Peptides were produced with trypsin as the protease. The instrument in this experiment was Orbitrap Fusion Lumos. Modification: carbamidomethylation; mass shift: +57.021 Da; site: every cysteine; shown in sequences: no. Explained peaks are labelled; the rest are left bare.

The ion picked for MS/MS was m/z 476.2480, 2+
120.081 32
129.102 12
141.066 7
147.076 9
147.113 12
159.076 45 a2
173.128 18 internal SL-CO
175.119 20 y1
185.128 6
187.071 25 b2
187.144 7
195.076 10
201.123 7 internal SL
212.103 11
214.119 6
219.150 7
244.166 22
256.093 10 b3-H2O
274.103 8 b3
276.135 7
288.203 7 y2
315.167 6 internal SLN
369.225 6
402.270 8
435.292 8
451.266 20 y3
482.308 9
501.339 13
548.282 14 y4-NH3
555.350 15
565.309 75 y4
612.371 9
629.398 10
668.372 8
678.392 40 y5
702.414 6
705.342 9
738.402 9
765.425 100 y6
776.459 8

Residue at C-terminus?
R (arginine).

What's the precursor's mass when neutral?
M = (m/z − 1.00728) × 2 = 950.481 Da.

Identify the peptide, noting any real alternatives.
DASLNYIR (secure, 99%)